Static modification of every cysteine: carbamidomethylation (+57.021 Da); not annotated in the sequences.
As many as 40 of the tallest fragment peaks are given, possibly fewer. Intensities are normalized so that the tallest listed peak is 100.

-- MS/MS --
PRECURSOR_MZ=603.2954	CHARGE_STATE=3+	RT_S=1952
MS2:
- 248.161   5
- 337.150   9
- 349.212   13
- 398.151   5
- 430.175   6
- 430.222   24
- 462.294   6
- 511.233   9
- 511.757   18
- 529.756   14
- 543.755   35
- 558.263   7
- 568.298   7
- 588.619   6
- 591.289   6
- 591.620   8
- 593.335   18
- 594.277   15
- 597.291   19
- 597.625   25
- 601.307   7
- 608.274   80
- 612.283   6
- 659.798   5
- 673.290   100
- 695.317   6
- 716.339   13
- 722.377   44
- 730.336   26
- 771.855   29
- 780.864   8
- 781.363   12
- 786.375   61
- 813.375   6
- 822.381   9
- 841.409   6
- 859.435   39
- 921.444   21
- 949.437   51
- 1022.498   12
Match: TREGNDLYHEMITTK
Match probability: 99%
Alternative assignments: none close
Mods: none | Molecular formula: C76H122N22O27S | Calculated monoisotopic mass: 1806.8570 Da | Precursor mass error: +4.0 ppm | Cleavages seen: 9 of 14
Ion assignments: {"y2+": 248.161, "y3+": 349.212, "y4+": 462.294, "y5+": 593.335, "y6+": 722.377, "y7+": 859.435, "y7++": 430.222, "y8+": 1022.498, "y8++": 511.757, "y9++": 568.298, "b5+": 558.263, "b6+": 673.290, "b6++": 337.150, "b7+": 786.375, "b8+": 949.437, "b9++": 543.755, "b10++": 608.274, "b12++": 730.336, "b13++": 780.864, "b13-H2O++": 771.855, "b14-H2O++": 822.381, "a8+": 921.444, "precursor-H2O+++": 597.291, "precursor-NH3+++": 597.625, "int HEM": 398.151, "int YHE": 430.175, "int HEMI": 511.233, "b13++ 13C": 781.363}

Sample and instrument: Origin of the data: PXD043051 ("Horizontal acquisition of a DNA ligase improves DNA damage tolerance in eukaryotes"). The sample under study is from Adineta vaga. Recorded for this sample: material: whole animal soluble protein extract. Proteins were digested with trypsin. The data come from timsTOF Pro.